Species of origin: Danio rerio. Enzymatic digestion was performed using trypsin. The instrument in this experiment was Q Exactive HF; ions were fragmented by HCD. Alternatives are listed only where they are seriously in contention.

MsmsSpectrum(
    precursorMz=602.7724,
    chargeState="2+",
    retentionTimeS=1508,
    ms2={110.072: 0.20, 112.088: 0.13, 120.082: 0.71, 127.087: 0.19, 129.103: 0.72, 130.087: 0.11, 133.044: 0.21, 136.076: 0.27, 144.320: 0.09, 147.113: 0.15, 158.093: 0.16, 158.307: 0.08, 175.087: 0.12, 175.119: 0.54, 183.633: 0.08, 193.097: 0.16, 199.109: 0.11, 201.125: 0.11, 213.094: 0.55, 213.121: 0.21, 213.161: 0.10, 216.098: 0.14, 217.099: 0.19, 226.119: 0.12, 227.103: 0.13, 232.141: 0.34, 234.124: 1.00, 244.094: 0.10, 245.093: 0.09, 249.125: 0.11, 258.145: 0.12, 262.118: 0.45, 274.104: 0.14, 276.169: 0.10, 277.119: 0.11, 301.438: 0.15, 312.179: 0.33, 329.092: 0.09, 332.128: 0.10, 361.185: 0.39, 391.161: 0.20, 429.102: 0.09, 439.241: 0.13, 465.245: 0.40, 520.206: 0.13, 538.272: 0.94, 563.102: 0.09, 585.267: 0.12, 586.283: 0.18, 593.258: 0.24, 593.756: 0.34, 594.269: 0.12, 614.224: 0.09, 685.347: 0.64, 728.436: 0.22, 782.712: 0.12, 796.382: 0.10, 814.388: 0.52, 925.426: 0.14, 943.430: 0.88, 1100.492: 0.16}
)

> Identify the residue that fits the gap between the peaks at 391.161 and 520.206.
The difference is 129.045, which corresponds to glutamate (E), residue mass 129.043.

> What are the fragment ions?
ion	m/z
y1	175.119
y2	312.179
y4	538.272
y5	685.347
y6	814.388
y7	943.430
b2	262.118
b3	391.161
b4	520.206
y1-NH3	158.093
y6-H2O	796.382
y7-H2O	925.426
b2-NH3	245.093
a2	234.124
precursor-NH3^2	594.269
int PE-CO	199.109
int PE	227.103
int FE-CO	249.125
int FE	277.119
Imm-H	110.072
Imm-R-NH3	112.088
Imm-F	120.082

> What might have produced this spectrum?
NFEEFPEHR - 99%

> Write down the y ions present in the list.
y1, y2, y4, y5, y6 and y7.

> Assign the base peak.
The peak at m/z 234.124 is a2: the first 2 residues (NF), charge 1+, minus CO.

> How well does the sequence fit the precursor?
Compared with the calculated m/z (602.7727), the error amounts to -0.5 ppm.